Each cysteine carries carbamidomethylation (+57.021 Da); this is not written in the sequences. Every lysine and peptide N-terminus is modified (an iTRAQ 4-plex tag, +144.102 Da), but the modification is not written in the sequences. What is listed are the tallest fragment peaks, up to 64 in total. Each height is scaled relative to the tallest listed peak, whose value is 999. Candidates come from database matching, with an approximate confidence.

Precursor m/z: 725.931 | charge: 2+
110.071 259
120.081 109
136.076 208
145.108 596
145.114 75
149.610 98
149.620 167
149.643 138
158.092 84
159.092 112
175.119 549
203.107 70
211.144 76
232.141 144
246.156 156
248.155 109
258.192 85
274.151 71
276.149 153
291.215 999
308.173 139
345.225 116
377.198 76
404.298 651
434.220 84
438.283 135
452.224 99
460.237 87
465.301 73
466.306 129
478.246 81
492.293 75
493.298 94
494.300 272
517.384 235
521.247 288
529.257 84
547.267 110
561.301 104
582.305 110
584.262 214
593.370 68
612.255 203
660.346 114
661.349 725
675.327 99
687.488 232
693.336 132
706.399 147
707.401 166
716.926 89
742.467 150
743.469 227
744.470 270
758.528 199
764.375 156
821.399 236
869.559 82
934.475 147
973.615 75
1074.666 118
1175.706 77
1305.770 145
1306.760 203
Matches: {"MTTSQAGLILK": "99%"}
PTMs: only the fixed ones
Chemical formula: C58[13C]6H115N15[15N]2O18S
Share of listed intensity explained: 41%
Protein match: Cell adhesion molecule CEACAM2 (Ceacam2, Q925P2)
Organism: Mus musculus
Order not fixed by the main ion series: S4-Q5
Fragment assignments:
- y1+ +K, 291.22
- y2+ +L, 404.30
- y3+ +I, 517.38
- y5+ +GL, 687.49
- y6+ +A, 758.53
- y8+ +SQ, 973.62
- y9+ +T, 1074.67
- y10+ +T, 1175.71
- b1+ +M, 276.15
- b2+ +T, 377.20
- b3+ +T, 478.25
- b5+ +SQ, 693.34
- b6+ +A, 764.38
- b7+ +G, 821.40
- b8+ +L, 934.48
- y7-NH3+, 869.56
- b3-H2O+, 460.24
- b4-H2O+, 547.27
- b5-H2O+, 675.33
- a1+, 248.16
- precursor-H2O++, 716.93
- intact tag, 145.11

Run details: The specimen is from Mus musculus. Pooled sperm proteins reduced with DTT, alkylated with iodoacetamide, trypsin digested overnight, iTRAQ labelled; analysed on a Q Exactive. Sample conditions: material: sperm; itraq mix: Cmtm4 knockout and wild type. The digesting enzyme was trypsin. Run on Q Exactive.